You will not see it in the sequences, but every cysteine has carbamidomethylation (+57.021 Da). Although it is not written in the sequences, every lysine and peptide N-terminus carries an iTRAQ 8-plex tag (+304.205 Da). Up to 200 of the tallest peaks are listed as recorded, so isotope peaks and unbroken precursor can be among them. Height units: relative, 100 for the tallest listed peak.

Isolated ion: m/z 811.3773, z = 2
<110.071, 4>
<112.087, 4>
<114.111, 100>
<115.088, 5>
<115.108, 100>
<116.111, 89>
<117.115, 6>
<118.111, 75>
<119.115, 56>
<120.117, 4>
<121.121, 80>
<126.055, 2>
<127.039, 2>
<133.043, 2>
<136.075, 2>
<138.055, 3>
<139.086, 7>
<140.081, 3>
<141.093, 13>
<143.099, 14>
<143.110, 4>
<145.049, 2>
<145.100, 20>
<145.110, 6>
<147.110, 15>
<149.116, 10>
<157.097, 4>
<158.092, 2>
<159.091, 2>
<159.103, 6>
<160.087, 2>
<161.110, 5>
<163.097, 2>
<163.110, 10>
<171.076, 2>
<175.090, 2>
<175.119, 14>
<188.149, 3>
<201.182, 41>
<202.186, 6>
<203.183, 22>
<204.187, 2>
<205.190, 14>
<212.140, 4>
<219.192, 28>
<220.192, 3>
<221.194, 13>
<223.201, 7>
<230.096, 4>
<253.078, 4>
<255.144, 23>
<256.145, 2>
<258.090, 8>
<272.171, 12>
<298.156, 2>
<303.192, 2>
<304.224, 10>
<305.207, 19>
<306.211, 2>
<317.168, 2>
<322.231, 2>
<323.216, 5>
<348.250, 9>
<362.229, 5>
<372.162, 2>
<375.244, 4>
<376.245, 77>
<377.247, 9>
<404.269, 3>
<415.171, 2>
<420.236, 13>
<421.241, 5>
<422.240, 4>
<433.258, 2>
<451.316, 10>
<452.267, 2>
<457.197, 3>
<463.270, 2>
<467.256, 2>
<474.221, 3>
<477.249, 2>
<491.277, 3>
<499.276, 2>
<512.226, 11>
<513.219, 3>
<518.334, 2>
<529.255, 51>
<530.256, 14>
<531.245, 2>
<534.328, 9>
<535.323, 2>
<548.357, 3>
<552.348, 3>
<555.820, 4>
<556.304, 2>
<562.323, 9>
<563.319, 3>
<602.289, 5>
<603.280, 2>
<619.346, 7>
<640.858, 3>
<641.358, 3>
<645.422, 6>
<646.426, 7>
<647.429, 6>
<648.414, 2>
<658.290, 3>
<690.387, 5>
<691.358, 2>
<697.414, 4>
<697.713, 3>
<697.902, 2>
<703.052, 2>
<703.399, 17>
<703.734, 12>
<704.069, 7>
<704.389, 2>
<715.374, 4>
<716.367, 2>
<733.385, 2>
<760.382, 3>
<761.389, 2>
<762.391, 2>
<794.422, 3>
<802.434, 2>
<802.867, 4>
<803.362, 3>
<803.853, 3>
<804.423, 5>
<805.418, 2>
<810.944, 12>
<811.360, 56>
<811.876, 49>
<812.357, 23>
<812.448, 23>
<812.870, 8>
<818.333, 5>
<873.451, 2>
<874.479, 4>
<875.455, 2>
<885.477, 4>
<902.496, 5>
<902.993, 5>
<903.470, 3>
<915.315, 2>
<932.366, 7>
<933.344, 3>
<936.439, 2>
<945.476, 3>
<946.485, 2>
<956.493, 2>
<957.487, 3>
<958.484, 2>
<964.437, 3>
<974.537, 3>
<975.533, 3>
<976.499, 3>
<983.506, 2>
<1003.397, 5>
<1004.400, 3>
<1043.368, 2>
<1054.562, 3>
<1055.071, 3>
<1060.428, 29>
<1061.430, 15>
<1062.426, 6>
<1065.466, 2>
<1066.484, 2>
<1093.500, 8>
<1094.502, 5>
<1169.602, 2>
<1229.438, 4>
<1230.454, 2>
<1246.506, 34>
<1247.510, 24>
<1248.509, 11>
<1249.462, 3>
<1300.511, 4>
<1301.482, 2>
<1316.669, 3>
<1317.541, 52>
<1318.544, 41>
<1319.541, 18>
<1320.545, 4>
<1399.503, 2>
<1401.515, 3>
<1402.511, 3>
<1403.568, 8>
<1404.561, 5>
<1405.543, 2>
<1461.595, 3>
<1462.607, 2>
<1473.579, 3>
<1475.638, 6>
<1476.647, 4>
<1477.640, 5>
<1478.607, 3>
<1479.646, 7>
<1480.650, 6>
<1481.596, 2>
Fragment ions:
reporter: 114.111
reporter: 115.108
reporter: 116.111
reporter: 121.121
b1: 376.245
reporter: 118.111
reporter: 119.115
y4: 529.255
y10: 1246.506
y9: 1060.428
y10 isotope: 1247.510
y2-NH3: 255.144
y9 isotope: 1061.430
y1: 175.119
y4 isotope: 530.256
y2: 272.171
y4-NH3: 512.226
y10 2nd isotope: 1248.509
a1: 348.250
b1 isotope: 377.247
a2: 534.328
b2: 562.323
b7: 1093.500
b3: 619.346
y7: 932.366
y9 2nd isotope: 1062.426
reporter: 117.115
b4: 690.387
y8: 1003.397
b5: 804.423
b7 isotope: 1094.502
y6: 818.333
immonium R-NH3: 112.087
parent-NH3 2+: 802.867
reporter: 120.117
y8 isotope: 1004.400
parent-NH3 2+ isotope: 803.362
y5: 658.290
y3-NH3: 415.171
y2-NH3 isotope: 256.145
immonium W: 159.091
y1-NH3: 158.092
immonium C(cam): 133.043
Possible sequences:
* AWGANCEPCPR (prob. 99%)
Elemental formula: C61[13C]7H104N21[15N]O20S2 | Monoisotopic mass: 1620.7444 Da | Precursor mass error: -2.7 ppm | Bond coverage: 9 of 10 | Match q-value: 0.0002 | Observed mass: 1620.740 Da

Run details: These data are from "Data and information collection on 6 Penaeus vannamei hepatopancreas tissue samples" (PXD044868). The specimen is from Penaeus vannamei. The proteins had been digested by trypsin. Source instrument: Q Exactive HF.